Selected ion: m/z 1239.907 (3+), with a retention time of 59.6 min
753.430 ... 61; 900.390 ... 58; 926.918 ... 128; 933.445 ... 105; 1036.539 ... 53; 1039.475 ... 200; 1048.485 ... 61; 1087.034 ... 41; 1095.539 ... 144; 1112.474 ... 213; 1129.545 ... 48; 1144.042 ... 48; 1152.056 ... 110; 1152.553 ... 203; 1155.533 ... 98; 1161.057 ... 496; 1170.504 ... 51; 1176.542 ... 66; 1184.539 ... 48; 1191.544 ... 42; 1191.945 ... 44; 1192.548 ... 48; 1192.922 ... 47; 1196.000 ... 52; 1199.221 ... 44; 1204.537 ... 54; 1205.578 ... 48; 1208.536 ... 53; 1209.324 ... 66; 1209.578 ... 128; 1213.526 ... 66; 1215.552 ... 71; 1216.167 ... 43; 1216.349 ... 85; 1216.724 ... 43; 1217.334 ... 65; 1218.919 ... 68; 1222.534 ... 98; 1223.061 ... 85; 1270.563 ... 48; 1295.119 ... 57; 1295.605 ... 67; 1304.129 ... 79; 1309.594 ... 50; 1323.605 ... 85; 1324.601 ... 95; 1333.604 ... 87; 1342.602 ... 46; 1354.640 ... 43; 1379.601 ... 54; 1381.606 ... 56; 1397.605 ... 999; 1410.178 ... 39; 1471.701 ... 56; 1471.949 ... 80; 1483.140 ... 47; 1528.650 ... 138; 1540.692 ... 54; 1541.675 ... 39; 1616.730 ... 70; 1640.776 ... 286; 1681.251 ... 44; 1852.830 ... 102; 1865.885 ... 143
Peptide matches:
- VRTEPGIGPEGNM[Oxidation]GTGAPQPNLMPSTPDSGM[Oxidation]YSPSR (probable, 90%)
Molecular formula: C154H245N45O56S3
Theoretical neutral mass: 3716.6869 Da
Bonds covered: 13 of 35
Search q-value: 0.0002
Organism: Mus musculus
Measured neutral mass: 3716.699 Da
Matched peaks:
mz,ion
1397.61,y13
1161.06,b23 2+
1640.78,b17
1112.47,y10
1152.55,b23-NH3 2+
1039.48,y19 2+
1095.54,b22 2+
1865.89,b19
1528.65,y14
926.92,y17 2+
1209.58,b24 2+
1152.06,b23-H2O 2+
933.45,b19 2+
1852.83,y17
1333.60,y13-CH4SO
1616.73,y32 2+
1213.53,y11
753.43,b7
900.39,y8
1295.12,b26-NH3 2+
1379.60,y13-H2O
1036.54,b10
1483.14,y29 2+
1681.25,y33 2+
1354.64,b13
1087.03,b22-NH3 2+

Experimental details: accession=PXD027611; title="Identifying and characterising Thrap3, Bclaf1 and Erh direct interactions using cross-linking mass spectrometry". Sampled organism(s): Mus musculus. Sample conditions: strain: mouse embryonic stem cells; material: nuclear extract; treatment: DSSO cross-linking; extract: anti-ARID1A immunoprecipitation, high-pH reversed-phase fractionated. Digestion protease: trypsin. The fragmentation method was CID, and the measurements were made on Orbitrap Fusion Lumos.